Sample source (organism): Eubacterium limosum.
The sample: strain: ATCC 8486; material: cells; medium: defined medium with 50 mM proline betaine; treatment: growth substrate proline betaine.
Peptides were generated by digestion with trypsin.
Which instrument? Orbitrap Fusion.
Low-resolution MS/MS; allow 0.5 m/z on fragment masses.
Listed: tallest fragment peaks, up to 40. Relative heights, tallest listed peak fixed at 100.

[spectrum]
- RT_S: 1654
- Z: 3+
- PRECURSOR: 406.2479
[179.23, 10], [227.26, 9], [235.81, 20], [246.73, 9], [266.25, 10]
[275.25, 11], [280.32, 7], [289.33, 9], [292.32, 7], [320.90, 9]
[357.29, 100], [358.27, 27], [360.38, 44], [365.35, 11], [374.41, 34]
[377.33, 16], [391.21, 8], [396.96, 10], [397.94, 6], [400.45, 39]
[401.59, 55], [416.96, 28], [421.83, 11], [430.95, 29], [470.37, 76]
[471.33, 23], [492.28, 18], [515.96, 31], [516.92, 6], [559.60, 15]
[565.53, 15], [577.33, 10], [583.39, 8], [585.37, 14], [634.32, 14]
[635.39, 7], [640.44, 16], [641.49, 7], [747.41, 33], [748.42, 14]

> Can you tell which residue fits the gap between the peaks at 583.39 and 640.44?
With a residue mass of 57.02, glycine (G) matches the gap of 57.05.

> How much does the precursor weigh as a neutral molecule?
The calculation (m/z − 1.00728) × 3 returns 1215.722 Da.

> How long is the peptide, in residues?
The peptide has 11 residues.

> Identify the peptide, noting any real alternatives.
VKDFSGIIPIK
Probability: 0.99

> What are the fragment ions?
mz,ion
357.29,y(3)
470.37,y(4)
400.45,precursor-H2O+++
374.41,b(7)++
747.41,b(7)
430.95,b(8)++
358.27,y(3) 13C
471.33,y(4) 13C
235.81,y(4)++
640.44,y(6)
559.60,y(10)++
748.42,b(7) 13C
634.32,b(6)
421.83,b(8)-H2O++
365.35,b(7)-H2O++
179.23,y(3)++
577.33,b(5)
320.90,y(6)++
289.33,b(5)++
583.39,y(5)
292.32,y(5)++
280.32,b(5)-H2O++
635.39,b(6) 13C
641.49,y(6) 13C

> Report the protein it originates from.
Glycosyl transferase family 2 (B2M23_07250, A0AAC9QTE5), residues 83 to 93.

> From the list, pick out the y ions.
y3, y4, y5, y6 and y10.